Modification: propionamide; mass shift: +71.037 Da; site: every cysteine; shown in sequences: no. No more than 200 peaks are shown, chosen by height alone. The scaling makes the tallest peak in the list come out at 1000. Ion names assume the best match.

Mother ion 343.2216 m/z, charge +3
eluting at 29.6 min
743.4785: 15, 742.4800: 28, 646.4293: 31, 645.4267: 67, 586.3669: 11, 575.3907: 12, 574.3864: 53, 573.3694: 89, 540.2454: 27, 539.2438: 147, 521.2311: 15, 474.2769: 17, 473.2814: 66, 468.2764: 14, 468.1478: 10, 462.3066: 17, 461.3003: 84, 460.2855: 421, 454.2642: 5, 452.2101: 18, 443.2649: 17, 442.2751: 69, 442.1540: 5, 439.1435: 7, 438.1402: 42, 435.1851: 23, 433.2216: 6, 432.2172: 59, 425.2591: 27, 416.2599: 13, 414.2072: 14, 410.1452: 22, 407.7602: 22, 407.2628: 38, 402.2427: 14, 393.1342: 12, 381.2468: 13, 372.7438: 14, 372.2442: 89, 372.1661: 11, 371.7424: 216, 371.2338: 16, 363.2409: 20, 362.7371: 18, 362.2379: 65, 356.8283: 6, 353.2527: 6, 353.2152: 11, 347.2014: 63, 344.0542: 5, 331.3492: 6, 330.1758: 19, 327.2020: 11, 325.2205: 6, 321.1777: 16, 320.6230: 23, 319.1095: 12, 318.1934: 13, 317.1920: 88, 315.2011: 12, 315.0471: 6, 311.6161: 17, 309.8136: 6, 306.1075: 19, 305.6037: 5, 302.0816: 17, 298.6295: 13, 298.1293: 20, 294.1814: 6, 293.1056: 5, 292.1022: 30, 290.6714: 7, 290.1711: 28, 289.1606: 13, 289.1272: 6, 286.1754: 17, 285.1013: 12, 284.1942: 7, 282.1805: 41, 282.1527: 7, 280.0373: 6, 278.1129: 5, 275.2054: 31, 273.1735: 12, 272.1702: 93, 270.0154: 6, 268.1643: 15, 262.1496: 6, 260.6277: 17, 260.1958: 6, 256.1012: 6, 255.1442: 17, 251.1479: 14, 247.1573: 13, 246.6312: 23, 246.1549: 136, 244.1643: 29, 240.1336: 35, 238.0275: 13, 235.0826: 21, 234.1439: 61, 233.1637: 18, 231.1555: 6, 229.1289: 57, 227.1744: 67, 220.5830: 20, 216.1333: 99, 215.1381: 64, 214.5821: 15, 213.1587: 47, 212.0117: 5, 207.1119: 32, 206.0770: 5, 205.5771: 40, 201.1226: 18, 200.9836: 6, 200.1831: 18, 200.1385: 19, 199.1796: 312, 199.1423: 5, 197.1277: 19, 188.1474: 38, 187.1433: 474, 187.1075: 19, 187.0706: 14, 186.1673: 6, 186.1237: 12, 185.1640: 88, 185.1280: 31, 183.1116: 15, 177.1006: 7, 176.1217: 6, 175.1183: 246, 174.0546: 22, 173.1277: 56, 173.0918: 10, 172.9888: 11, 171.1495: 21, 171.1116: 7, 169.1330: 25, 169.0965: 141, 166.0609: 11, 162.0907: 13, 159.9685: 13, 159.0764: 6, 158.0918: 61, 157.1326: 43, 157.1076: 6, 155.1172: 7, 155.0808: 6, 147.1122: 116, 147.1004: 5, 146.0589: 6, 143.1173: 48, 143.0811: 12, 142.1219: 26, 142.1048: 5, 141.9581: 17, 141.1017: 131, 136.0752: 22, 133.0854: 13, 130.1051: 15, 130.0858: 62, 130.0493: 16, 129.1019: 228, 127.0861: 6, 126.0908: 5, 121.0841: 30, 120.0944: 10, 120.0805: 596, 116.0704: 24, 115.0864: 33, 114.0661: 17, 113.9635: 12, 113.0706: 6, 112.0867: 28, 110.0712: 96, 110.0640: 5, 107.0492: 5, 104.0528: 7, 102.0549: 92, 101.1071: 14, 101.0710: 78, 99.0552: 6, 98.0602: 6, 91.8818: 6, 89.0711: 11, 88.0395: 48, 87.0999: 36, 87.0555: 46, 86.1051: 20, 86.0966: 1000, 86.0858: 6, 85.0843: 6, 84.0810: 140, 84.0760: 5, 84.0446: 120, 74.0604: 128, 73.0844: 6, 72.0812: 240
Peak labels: 147.1122: y(1); 74.0604: y(1) 2+; 275.2054: y(2); 362.2379: y(3); 461.3003: y(4); 231.1555: y(4) 2+; 574.3864: y(5); 645.4267: y(6); 742.4800: y(7); 371.7424: y(7) 2+; 407.2628: y(8) 2+; 215.1381: b(2); 286.1754: b(3); 454.2642: b(5); 129.1019: y(1)-H2O; 130.0858: y(1)-NH3; 197.1277: b(2)-H2O; 268.1643: b(3)-H2O; 187.1433: a(2); 240.1336: internal APA; 282.1805: internal IAP; 284.1942: internal ALV; 315.2011: internal VSK; 353.2152: internal IAPA; 381.2468: internal PALV; 468.2764: internal PALVS; 72.0812: imm. V; 84.0810: imm. K-NH3; 86.0966: imm. L/I; 101.1071: imm. K; 73.0844: imm. V iso1; 85.0843: imm. K-NH3 iso1; 87.0999: imm. L/I iso1; 130.1051: y(1)-H2O iso1; 188.1474: a(2) iso1; 363.2409: y(3) iso1; 372.2442: y(7) 2+ iso1; 372.7438: y(7) 2+ iso2; 462.3066: y(4) iso1; 575.3907: y(5) iso1; 646.4293: y(6) iso1; 743.4785: y(7) iso1
Assignment: TIAPALVSKK
Estimated probability: 99%
Modified residues: none; Monoisotopic mass: 1026.6437 Da; Matched intensity: 39%; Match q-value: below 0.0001; From protein: Alpha-enolase (ENO1, P06733); Precursor neutral mass: 1026.643 Da; Stretches of unproven order: T1-I2

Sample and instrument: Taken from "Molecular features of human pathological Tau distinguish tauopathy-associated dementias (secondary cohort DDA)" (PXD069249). In terms of species, the sample is from Homo sapiens. Sample details: material: brain tissue, Brodmann area 39; extract: sarkosyl-insoluble fraction; clinical group: corticobasal degeneration. The protein sample was treated with trypsin for digestion. The instrument in this experiment was Q Exactive HF; ions were fragmented by HCD.